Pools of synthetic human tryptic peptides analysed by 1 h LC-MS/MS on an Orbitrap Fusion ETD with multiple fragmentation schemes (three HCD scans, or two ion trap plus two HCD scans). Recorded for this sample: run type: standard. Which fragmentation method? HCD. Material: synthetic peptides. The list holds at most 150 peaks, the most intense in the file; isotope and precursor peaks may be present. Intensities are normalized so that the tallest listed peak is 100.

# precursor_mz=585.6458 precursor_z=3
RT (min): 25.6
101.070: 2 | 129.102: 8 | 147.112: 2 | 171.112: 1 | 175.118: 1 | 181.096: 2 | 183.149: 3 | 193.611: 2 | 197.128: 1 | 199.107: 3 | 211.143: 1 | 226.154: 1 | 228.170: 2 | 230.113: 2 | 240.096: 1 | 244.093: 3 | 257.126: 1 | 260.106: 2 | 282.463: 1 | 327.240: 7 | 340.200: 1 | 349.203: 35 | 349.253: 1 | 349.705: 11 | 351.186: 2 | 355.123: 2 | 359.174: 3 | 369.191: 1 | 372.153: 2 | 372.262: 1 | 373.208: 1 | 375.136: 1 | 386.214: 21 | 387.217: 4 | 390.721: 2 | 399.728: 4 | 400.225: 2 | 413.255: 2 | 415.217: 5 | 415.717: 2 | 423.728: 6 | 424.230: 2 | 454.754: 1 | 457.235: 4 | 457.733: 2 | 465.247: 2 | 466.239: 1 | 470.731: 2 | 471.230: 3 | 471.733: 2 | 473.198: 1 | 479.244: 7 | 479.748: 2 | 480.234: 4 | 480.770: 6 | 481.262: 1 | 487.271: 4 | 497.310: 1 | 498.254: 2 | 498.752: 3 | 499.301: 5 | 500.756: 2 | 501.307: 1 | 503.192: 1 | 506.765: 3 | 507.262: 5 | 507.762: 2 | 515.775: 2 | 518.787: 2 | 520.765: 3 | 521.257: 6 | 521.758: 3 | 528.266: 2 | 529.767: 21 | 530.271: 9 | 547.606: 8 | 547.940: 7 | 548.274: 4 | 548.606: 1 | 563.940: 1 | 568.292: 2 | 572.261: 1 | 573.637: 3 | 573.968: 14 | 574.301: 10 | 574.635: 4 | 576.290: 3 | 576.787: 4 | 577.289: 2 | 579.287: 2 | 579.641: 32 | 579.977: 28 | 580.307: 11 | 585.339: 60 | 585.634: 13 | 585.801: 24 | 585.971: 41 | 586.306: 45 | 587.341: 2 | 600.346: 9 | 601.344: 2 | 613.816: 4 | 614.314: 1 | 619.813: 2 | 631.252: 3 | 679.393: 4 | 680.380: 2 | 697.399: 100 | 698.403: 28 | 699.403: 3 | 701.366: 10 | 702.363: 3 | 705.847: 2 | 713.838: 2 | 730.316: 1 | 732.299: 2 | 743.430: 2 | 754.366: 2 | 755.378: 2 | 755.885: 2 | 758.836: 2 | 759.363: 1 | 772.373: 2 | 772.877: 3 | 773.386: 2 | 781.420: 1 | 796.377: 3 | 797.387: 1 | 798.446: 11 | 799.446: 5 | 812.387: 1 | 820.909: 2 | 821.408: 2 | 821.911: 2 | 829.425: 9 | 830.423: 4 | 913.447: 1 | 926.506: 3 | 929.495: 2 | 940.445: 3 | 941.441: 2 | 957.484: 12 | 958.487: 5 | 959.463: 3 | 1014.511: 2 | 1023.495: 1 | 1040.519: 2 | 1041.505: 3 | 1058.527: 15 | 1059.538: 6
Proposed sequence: KVVC[+57.0215]VDQQTPTIPNR
Reliability: 99%
Mods: carbamidomethylation on C4 | Molecular formula: C74H127N23O24S | Error: +0.6 ppm | Intensity explained: 58% | Backbone bonds with an ion: 11 of 14 | Residues whose order the peaks leave open: K1-V2, V5-D6, P13-N14
Peaks accounted for: 175.12 (y1), 386.21 (y3), 193.61 (y3^2), 499.30 (y4), 600.35 (y5), 697.40 (y6), 349.20 (y6^2), 798.45 (y7), 399.73 (y7^2), 926.51 (y8), 228.17 (b2), 327.24 (b3), 487.27 (b4), 701.37 (b6), 351.19 (b6^2), 829.43 (b7), 415.22 (b7^2), 957.48 (b8), 479.24 (b8^2), 1058.53 (b9), 529.77 (b9^2), 369.19 (y3-17), 679.39 (y6-18), 680.38 (y6-17), 340.20 (y6-18^2), 781.42 (y7-17), 390.72 (y7-18^2), 454.75 (y8-18^2), 518.79 (y9-18^2), 576.29 (y10-18^2), 576.79 (y10-17^2), 705.85 (y12-18^2), 755.38 (y13-18^2), 211.14 (b2-17), 940.45 (b8-17), 470.73 (b8-17^2), 1040.52 (b9-18), 1041.51 (b9-17), 520.77 (b9-18^2), 521.26 (b9-17^2), 619.81 (b11-18^2), 579.64 (precursor-18^3), 171.11 (int TP-28), 181.10 (int TP-18), 199.11 (int TP), 230.11 (int QT), 244.09 (int DQ), 257.13 (int QQ), 260.11 (int VC[+57.0215]), 359.17 (int VVC[+57.0215]), 372.15 (int DQQ), 375.14 (int C[+57.0215]VD), 473.20 (int DQQT), 503.19 (int C[+57.0215]VDQ), 101.07 (imm(Q)), 349.71 (y6^2 iso1), 387.22 (y3 iso1), 415.72 (b7^2 iso1), 479.75 (b8^2 iso1), 521.76 (b9-17^2 iso1), 530.27 (b9^2 iso1), 577.29 (y10-17^2 iso1), 579.98 (precursor-18^3 iso1), 580.31 (precursor-18^3 iso2), 601.34 (y5 iso1), 698.40 (y6 iso1), 699.40 (y6 iso2), 702.36 (b6 iso1), 755.89 (y13-18^2 iso1), 799.45 (y7 iso1), 830.42 (b7 iso1), 941.44 (b8-17 iso1), 958.49 (b8 iso1), 1059.54 (b9 iso1)